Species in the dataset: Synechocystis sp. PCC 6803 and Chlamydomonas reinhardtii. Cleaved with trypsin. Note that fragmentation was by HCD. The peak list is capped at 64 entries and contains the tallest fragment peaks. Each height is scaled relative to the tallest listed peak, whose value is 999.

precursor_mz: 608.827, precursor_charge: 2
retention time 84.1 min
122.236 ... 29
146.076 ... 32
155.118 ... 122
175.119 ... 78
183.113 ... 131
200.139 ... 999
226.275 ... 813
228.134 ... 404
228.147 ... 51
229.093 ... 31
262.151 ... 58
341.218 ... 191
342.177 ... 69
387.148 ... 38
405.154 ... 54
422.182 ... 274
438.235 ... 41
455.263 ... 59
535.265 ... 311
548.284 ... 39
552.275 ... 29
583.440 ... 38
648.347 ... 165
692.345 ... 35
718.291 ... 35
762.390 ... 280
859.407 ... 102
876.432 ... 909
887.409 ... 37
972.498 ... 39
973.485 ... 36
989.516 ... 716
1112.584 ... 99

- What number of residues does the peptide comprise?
  Residue count: 10.

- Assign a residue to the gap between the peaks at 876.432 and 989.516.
  Here the gap is 113.084, a match for leucine or isoleucine (L/I) with its residue mass of 113.084.

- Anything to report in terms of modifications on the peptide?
  Yes. To be listed: carbamidomethylation on C8.

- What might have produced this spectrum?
  - NLLNNLIC(+57.02)SR: 99%

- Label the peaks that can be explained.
  175.119 -> y1+; 262.151 -> y2+; 422.182 -> y3+; 535.265 -> y4+; 648.347 -> y5+; 762.390 -> y6+; 876.432 -> y7+; 989.516 -> y8+; 228.134 -> b2+; 341.218 -> b3+; 455.263 -> b4+; 405.154 -> y3-NH3+; 859.407 -> y7-NH3+; 972.498 -> y8-NH3+; 438.235 -> b4-NH3+; 552.275 -> b5-NH3+; 200.139 -> a2+; 229.093 -> int(NN); 342.177 -> int(LNN)